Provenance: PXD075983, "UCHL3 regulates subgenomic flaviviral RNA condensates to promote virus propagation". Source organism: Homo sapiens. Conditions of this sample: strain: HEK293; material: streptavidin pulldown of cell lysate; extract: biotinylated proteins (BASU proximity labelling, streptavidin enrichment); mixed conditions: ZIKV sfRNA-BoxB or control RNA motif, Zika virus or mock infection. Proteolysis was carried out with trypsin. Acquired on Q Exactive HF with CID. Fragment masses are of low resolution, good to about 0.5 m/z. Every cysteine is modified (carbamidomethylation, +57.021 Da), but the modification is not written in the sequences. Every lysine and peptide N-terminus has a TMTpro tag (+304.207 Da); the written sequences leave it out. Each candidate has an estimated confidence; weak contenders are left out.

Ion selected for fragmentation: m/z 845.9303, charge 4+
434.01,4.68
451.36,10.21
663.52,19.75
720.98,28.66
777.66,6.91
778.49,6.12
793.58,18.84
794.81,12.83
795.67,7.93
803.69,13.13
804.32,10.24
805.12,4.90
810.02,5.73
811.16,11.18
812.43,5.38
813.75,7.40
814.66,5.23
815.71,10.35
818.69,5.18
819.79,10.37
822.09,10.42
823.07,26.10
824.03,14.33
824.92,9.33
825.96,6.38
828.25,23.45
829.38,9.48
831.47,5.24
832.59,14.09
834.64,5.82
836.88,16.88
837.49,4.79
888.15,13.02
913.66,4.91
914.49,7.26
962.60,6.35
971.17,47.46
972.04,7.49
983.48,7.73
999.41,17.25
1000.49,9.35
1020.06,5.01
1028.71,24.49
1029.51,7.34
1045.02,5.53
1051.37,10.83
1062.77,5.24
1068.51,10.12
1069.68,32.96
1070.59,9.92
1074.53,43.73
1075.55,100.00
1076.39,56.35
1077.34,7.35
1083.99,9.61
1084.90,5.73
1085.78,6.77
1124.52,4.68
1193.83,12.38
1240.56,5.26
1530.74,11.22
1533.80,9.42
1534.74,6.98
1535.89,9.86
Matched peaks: y8 = 999.41; y14(2+) = 804.32; y15(2+) = 832.59; y17(2+) = 971.17; y18(2+) = 1028.71; y21(2+) = 1193.83; b6(2+) = 663.52; b7(2+) = 720.98; b10(2+) = 888.15; b23(3+) = 1069.68; y8 isotope = 1000.49
Best hit: EKETNDDNYGPGPSLRPPNVACWR
ID confidence: very high, 99%
Mods: only the fixed ones; Molecular formula: C134[13C]14H228N38[15N]4O46S; Calculated monoisotopic mass: 3379.6865 Da; Precursor mass error: +1.7 ppm; Intensity explained: 26%; Protein: Protein PRRC2C (PRRC2C, Q9Y520); Location: 156-179; Species: Homo sapiens; Observed mass: 3379.692 Da; Order not fixed by the main ion series: E1-E3, T4-D6, N8-Y9, P11-R16, P17-W23